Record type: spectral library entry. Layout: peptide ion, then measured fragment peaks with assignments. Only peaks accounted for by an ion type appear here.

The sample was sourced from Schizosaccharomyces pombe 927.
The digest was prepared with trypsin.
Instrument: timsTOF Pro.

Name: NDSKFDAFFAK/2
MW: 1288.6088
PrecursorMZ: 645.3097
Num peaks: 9
289.114 268 a3
365.219 291 y3
427.196 189 b4-H2O
583.335 263 y5
636.303 309 precursor-H2O++
698.352 593 y6
778.339 999 b7
845.410 899 y7
1289.617 981 precursor
Probability correct: 99%

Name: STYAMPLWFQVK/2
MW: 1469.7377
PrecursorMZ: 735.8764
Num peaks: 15
334.138 253 b3-H2O
352.153 63 b3
374.238 82 y3
375.200 72 int(FQV)
397.220 64 int(PLW)
423.185 281 b4
521.308 166 y4
544.292 50 int(PLWF)
672.349 116 int(PLWFQ)
707.380 120 y5
820.466 64 y6
917.523 999 y7
1048.579 149 y8
1049.576 171 y8 13C
1119.598 38 y9
Probability correct: 99%

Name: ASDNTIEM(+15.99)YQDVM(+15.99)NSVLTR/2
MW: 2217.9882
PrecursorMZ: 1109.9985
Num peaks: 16
389.250 76 y3
471.178 24 b5-H2O
488.327 29 y4
575.346 33 y5
584.270 108 b6-H2O
585.255 18 b6-NH3
602.279 62 b6
714.297 20 b7-NH3
731.316 24 b7
836.429 96 y7
861.336 25 b8-NH3
878.351 21 b8
916.417 18 y15++
935.500 19 y8
1169.490 38 b10
2219.001 999 precursor
Probability correct: 99%

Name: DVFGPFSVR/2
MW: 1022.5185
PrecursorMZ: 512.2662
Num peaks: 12
274.192 32 y2
303.170 34 y5++
344.198 34 y3-NH3
361.221 38 y3
508.283 228 y4
588.319 22 y5-NH3
605.341 999 y5
645.331 33 y6-NH3
662.362 983 y6
791.426 25 y7-H2O
792.403 48 y7-NH3
809.429 759 y7
Probability correct: 99%